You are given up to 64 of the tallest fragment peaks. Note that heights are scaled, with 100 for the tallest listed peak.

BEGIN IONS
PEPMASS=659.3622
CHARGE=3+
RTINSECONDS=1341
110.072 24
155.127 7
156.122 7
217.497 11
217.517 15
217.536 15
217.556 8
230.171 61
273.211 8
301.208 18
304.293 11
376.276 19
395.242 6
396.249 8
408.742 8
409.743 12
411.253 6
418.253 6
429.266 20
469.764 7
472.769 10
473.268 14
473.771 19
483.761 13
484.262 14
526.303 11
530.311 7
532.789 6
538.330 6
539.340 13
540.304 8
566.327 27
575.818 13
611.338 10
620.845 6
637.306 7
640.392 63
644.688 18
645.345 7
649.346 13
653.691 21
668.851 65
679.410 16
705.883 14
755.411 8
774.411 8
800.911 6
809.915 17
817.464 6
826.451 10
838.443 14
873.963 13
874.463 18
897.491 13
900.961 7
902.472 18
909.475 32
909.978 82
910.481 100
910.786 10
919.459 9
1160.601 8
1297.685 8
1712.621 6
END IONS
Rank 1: unknown
Neutral mass: 1975.065 Da

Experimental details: The sample originates from Rattus norvegicus. Sample conditions: material: adenohypophysis; multiplexed conditions: negative control and GnRH (gonadorelin) treated. Protease for the digest: trypsin. Instrument = Q Exactive HF; fragmentation = HCD.